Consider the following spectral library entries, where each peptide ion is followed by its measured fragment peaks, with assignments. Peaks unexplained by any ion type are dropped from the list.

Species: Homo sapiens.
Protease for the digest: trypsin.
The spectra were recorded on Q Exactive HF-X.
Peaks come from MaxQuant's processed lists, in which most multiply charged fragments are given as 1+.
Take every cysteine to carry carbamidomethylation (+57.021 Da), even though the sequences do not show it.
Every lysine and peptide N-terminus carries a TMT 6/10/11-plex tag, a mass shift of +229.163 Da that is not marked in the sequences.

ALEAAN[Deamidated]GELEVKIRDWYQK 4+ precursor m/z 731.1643
101.071	25	Imm-Q
102.055	72	Imm-E
136.076	72	Imm-Y
159.092	44	Imm-W
187.072	33	AN[Deamidated] internal
215.140	23	LE-CO internal
230.171	458	whole tag
243.135	44	LE internal
244.094	17	AN[Deamidated]G internal
258.109	19	AAN[Deamidated] internal
273.213	56	a1
301.208	123	b1
314.172	19	LEA internal
376.277	202	y1
386.297	24	a2
414.292	78	b2
487.309	21	y2-NH3
504.336	71	y2
543.335	175	b3
614.373	155	b4
667.399	52	y3
685.410	89	b5
800.437	166	b6
853.480	94	y4
857.459	83	b7
903.517	42	y10-NH3(2+)
958.507	27	a8
968.504	38	y5
986.503	128	b8
1124.607	17	y6
1228.627	23	b10
1237.693	27	y7
1577.926	32	y8-NH3
1594.952	44	y8
1676.993	25	y9-NH3
1684.956	21	b12
1694.020	156	y9
1823.064	126	y10
1919.129	21	y11-NH3
1936.148	188	y11
2052.144	16	b15-NH3
2065.189	25	y12
2069.170	113	b15
2122.212	323	y13
2237.238	89	y14
2308.277	44	y15
2379.315	87	y16
2490.340	19	y17-H2O
2508.354	54	y17
2546.370	17	b18
2621.440	71	y18
2921.641	999	prec
Confidence in the match: 0.99

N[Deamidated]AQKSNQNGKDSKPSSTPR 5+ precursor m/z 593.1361
112.087	53	Imm-R-NH3
158.093	49	y1-NH3
175.119	169	y1
230.171	490	whole tag
255.146	189	y2-NH3
272.172	90	y2
345.198	720	b1
589.735	90	prec-NH3(5+)
589.934	175	prec-NH3(5+) iso1
590.134	145	prec-NH3(5+) iso2
644.335	186	y6
1088.629	643	y8
1102.628	90	b6
1230.690	59	b7
1344.732	465	b8
1617.936	723	y11
1758.997	78	b10
1874.038	378	b11
2290.333	133	a13
2318.326	175	b13
2561.451	87	a16
2572.441	88	b16-NH3
2589.451	127	b16
2600.447	123	y18-NH3
2617.468	999	y18
2672.480	73	b17-H2O
Confidence in the match: 0.95

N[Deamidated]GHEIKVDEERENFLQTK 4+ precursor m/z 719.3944
101.071	18	Imm-Q
102.055	26	Imm-E
110.072	52	Imm-H
120.081	48	Imm-F
230.171	368	whole tag
270.143	18	b3(2+)
324.132	24	GHE internal
345.198	425	b1
376.277	100	y1
477.325	89	y2
511.285	13	a3
539.280	25	b3
588.357	30	y3-NH3
605.384	85	y3
640.330	13	a4
668.323	57	b4
781.408	20	b5
865.539	17	y5
979.581	13	y6
1138.667	41	b6
1237.735	17	b7
1264.724	41	y8
1352.762	116	b8
1393.769	122	y9
1481.807	49	b9
1522.812	132	y10
1610.855	30	b10
1637.840	28	y11
1736.908	29	y12
1749.928	30	b11-NH3
1878.969	12	b12-NH3
1993.010	26	b13-NH3
2010.037	27	b13
2094.170	13	y13
2095.171	19	y13 iso1
2207.254	57	y14
2270.190	20	b15
2336.301	18	y15
2398.257	14	b16
2513.357	21	y17-NH3
2530.377	361	y17
2874.563	999	prec
Confidence in the match: 0.99

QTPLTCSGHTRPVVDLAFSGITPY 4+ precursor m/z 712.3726
101.071	20	Imm-Q
110.072	173	Imm-H
120.081	334	Imm-F
133.043	20	Imm-C(cam)
136.076	103	Imm-Y
143.118	39	GI-CO internal
169.134	13	PV-CO internal
171.113	43	GI internal
182.082	24	y1
187.145	22	LT-CO internal
197.129	16	PV internal
199.108	28	TP internal
201.124	18	DL-CO internal
215.140	58	LT internal
229.119	17	DL internal
230.171	355	whole tag
272.161	51	GIT internal
274.120	26	FSG-H2O internal
279.135	784	y2
292.130	16	FSG internal
330.235	29	a1
358.230	107	b1
359.194	20	SGIT internal
380.183	44	y3
431.284	25	a2
459.278	126	b2
669.416	46	b4
770.464	36	b5
1074.546	16	b8
1169.110	13	b20-NH3(2+)
1451.734	14	b11-NH3
1468.756	45	b11
1636.882	38	a13
1664.879	44	b13
1735.956	13	a14
1763.948	29	b14
1860.965	53	b15-H2O
1878.976	999	b15
1964.060	44	a16
1992.060	301	b16
2035.101	54	a17
2046.081	23	b17-NH3
2063.097	312	b17
2210.156	28	b18
2279.185	21	b19-H2O
2297.202	13	b19
2354.215	40	b20
Confidence in the match: 0.99